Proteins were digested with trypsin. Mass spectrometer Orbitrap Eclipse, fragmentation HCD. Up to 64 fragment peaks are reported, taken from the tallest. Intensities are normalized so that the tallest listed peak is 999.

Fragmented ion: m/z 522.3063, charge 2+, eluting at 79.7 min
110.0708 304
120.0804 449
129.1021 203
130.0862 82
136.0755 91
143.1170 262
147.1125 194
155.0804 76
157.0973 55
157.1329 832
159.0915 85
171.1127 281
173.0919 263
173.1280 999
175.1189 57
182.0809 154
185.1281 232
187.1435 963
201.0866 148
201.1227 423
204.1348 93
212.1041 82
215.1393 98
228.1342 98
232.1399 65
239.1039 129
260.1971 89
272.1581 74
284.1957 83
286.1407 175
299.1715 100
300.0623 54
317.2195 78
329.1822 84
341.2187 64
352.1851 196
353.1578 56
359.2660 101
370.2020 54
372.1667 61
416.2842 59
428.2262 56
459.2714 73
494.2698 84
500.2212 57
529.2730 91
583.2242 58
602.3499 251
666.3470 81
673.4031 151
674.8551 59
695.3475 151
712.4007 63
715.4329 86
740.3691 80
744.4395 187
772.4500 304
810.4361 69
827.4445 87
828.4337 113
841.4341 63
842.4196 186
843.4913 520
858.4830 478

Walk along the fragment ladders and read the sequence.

The precursor, m/z 522.3063 with charge state 2+, has neutral mass 1042.598 Da.

Series: y; read from: C-terminus; start: water plus a proton (19.018):
y1 147.1125: +128.0947 = K
y2 204.1348: +57.0223 = G
y3 317.2195: +113.0847 = L/I
y4 416.2842: +99.0647 = V
y(n) 602.3499: +186.0657 = possibly W, or A + D, or E + G (order not shown)
y(n) 715.4329: +113.0830 = L/I
y(n) 772.4500: +57.0171 = G
y(n) 843.4913: +71.0413 = A
Whole peptide (MH+) minus the last y ion: 200.11 = possibly L/I + S, or T + V (order not shown)

b series, read from the N-terminus, beginning at a proton (1.007):
b2 201.1227: +200.1154 = possibly L/I + S, or T + V (order not shown)
b3 272.1581: +71.0354 = A
b4 329.1822: +57.0241 = G

Putting the steps together: {200.1154}AGL{186.0657}VLGK. This is not a full sequence. Any L could be I.

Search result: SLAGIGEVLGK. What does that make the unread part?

200.1154 = SL (calculated 200.116)
186.0657 = GE (calculated 186.064)
The peptide's calculated mass is 1042.602 Da.

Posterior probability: 0.99
Explained peaks:
y1-H2O	129.1021
y1-NH3	130.0862
y1	147.1125
a2	173.1280
b2	201.1227
y2	204.1348
int GIG	228.1342
b3	272.1581
int GEV	286.1407
int AGIG	299.1715
y3	317.2195
b4	329.1822
y4	416.2842
y6	602.3499
y7	715.4329
y8	772.4500
y9	843.4913